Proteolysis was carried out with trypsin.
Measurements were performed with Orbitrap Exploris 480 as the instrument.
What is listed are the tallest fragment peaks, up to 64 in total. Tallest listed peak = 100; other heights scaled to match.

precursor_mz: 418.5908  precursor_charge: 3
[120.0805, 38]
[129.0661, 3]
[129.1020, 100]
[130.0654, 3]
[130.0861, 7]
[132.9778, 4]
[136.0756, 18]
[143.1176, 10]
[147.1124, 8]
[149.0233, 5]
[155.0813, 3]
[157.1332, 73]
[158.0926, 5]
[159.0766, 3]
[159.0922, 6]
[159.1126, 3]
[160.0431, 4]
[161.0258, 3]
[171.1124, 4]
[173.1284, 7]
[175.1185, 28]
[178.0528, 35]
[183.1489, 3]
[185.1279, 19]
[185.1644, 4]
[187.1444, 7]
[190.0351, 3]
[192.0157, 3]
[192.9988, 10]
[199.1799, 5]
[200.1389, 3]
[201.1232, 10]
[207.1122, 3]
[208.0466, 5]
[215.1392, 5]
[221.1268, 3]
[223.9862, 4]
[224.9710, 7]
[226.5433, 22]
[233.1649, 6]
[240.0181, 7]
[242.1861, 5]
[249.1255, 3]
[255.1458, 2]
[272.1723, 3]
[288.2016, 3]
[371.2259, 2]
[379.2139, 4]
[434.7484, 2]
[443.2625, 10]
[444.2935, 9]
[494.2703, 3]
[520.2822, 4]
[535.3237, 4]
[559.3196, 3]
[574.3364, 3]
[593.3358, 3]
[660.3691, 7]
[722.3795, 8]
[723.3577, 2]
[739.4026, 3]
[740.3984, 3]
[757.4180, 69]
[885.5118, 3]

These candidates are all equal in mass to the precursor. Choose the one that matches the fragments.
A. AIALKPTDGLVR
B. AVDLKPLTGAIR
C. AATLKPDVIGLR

The answer is A. For the b and y ions, the match counts are 10 for A, 3 for B and 2 for C.

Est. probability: 99%
Assigned peaks:
- a2, 157.13
- y7, 757.42
- y1, 175.12
- b2, 185.13
- y8²⁺, 443.26
- y4, 444.29
- y6, 660.37
- y1-NH3, 158.09
- y10²⁺, 535.32
- y7²⁺, 379.21
- y5, 559.32
- y7-NH3, 740.40
- y8, 885.51
- y7-H2O, 739.40
- y8-NH3²⁺, 434.75